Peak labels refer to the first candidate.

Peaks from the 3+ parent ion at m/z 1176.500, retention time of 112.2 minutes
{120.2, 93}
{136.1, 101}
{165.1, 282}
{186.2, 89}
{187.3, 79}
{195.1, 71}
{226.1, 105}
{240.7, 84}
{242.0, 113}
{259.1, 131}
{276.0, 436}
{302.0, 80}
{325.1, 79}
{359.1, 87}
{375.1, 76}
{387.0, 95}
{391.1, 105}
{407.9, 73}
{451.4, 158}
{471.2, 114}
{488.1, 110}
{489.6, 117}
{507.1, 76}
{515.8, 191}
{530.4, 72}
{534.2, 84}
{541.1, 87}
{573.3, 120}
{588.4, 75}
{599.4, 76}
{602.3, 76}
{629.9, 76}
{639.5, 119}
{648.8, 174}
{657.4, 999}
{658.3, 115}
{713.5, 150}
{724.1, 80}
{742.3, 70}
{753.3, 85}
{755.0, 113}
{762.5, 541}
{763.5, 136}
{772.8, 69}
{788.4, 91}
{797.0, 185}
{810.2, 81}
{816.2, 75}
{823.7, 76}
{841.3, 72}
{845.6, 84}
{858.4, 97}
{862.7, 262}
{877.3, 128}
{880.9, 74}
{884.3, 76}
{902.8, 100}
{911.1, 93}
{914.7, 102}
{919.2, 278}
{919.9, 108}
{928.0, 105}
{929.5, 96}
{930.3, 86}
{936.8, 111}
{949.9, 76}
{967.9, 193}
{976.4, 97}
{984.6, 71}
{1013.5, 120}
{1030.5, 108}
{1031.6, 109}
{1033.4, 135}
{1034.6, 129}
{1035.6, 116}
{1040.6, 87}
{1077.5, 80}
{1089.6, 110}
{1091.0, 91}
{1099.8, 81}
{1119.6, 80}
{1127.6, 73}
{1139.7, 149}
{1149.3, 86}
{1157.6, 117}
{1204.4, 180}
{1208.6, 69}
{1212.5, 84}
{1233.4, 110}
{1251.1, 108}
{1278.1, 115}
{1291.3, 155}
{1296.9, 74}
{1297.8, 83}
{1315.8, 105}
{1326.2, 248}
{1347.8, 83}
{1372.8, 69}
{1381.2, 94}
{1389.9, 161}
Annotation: [(657.4, "y11^2+"), (762.5, "y13^2+"), (276.0, "b2"), (919.2, "y16-H3PO4^2+ or b16^2+"), (1326.2, "y23^2+"), (967.9, "y16^2+"), (515.8, "y8^2+"), (451.4, "y7^2+"), (259.1, "b2-NH3"), (877.3, "b7"), (573.3, "y9^2+"), (488.1, "b4-H2O"), (1030.5, "y8"), (391.1, "b3"), (387.0, "y6^2+"), (1091.0, "y19-H3PO4^2+")]
Best candidate: FQDDEQNAGEDDNDIMS[Phospho]PLPADEEAELQRR (0.99)
Elemental formula: C140H216N41O62PS; Calculated monoisotopic mass: 3526.4468 Da; Share of listed intensity explained: 31%; Backbone bonds with an ion: 10 of 29; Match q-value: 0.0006; From protein: DNA replication licensing factor MCM3 (MCM3, P24279); Residues: 808-837; Organism: Saccharomyces cerevisiae

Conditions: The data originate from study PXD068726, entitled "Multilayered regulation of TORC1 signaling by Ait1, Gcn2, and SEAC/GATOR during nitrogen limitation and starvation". Species: Saccharomyces cerevisiae. Protease used: trypsin. Mass spectrometer: Orbitrap Fusion Lumos. Fragment tolerance: 0.5 m/z.